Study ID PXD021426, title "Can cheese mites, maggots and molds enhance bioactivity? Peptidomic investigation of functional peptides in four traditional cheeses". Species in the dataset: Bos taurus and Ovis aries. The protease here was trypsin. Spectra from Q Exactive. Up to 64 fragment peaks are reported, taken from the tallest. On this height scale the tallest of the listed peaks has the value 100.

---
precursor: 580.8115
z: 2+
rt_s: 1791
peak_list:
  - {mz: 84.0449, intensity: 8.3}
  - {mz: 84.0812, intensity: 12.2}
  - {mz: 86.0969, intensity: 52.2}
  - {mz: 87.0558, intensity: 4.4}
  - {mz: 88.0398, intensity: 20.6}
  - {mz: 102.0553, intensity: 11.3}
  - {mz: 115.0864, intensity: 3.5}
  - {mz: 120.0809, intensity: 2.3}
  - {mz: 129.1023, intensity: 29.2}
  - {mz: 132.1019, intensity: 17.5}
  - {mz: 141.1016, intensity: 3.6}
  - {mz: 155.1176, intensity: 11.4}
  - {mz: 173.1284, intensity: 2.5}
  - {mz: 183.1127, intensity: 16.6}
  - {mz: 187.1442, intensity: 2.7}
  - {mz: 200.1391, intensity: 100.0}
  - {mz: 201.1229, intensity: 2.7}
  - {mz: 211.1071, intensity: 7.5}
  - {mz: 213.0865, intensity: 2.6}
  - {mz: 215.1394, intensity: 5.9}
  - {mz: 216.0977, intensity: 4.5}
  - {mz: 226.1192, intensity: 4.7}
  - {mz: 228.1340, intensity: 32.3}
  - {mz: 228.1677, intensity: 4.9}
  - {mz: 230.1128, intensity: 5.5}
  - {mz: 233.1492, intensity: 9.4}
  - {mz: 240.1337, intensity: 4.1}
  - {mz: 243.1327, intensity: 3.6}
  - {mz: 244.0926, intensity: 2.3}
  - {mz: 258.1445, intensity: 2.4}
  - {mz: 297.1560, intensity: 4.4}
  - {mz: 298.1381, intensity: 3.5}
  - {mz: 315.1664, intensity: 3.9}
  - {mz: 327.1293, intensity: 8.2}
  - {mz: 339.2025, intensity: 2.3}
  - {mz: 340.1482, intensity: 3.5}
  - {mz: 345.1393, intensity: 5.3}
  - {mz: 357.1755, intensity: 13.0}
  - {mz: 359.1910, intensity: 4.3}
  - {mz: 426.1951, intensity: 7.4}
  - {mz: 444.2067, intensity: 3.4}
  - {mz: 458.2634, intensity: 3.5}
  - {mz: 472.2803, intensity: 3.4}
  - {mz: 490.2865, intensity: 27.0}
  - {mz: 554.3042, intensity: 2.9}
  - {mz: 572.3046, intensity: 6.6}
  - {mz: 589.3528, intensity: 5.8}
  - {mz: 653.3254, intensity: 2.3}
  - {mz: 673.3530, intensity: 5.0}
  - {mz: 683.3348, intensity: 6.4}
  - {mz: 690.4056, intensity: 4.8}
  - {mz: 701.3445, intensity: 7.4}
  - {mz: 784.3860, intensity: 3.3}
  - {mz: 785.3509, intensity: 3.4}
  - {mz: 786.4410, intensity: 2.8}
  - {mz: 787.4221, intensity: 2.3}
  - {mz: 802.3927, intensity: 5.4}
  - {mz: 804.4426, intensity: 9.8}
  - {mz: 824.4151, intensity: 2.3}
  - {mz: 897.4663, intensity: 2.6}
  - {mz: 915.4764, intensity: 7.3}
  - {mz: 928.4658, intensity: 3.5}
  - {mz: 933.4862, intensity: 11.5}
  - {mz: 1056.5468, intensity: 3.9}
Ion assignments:
y1	132.1019
y2	233.1492
y4	490.2865
y5	589.3528
y6	690.4056
y7	804.4426
y8	933.4862
b2	228.1340
b3	357.1755
b8	928.4658
y2-H2O	215.1394
y4-H2O	472.2803
y7-H2O	786.4410
y7-NH3	787.4221
y8-H2O	915.4764
b2-NH3	211.1071
b3-NH3	340.1482
b6-H2O	653.3254
a1	87.0558
a2	200.1391
p-NH3++	572.3046
int TV-CO	173.1284
int TV-H2O	183.1127
int TV	201.1229
int NT	216.0977
int KE-H2O	240.1337
int LE	243.1327
int EN	244.0926
int KE	258.1445
int NTV-H2O	297.1560
int NTV	315.1664
int ENT-H2O	327.1293
int ENT	345.1393
int KET	359.1910
int ENTV	444.2067
int TVKE	458.2634
immonium E-H2O	84.0449
immonium K-NH3	84.0812
immonium L/I	86.0969
immonium E	102.0553
Best hit: NLENTVKETI
ID confidence: 99%
Competing matches: none close
Modifications: none
Calculated monoisotopic mass: 1159.6085 Da
Precursor mass error: -0.0 ppm
Intensity explained: 75%
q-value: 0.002
From protein: Glycosylation-dependent cell adhesion molecule 1 (GLYCAM1, P80195)
Organism: Bos taurus
Measured neutral mass: 1159.608 Da
Specificity: one end was not made by the enzyme